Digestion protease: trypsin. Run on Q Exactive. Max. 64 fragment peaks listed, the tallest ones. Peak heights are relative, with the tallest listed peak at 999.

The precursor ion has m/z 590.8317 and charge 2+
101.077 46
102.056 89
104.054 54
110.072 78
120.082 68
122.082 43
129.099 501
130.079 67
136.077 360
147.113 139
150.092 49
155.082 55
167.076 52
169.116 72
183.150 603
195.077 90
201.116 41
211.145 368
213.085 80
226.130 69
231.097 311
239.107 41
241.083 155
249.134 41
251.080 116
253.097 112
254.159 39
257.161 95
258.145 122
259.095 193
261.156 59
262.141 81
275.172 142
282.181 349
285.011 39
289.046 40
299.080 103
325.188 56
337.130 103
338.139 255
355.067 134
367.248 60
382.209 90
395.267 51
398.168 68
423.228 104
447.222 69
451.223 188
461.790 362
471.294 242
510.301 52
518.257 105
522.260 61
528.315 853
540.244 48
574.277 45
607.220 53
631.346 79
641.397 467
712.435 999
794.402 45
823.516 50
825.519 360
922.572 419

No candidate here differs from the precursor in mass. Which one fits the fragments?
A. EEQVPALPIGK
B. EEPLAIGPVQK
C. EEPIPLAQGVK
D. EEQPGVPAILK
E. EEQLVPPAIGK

B. Counting the matched b and y ions gives 4 for A, 10 for B, 6 for C, 4 for D and 4 for E.

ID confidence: 99%
Interpreted peaks:
102.056  a1+
147.113  y1+
155.082  int(GP)
183.150  int(PL-CO)
211.145  int(PL)
231.097  a2+
241.083  b2-H2O+
257.161  y2-H2O+
258.145  y2-NH3+
259.095  b2+
275.172  y2+
282.181  int(PLA)
325.188  int(PVQ)
338.139  b3-H2O+
382.209  int(GPVQ)
395.267  int(PLAI)
451.223  b4-H2O+
461.790  y9++
471.294  y4+
522.260  b5-H2O+
528.315  y5+
641.397  y6+
712.435  y7+
825.519  y8+
922.572  y9+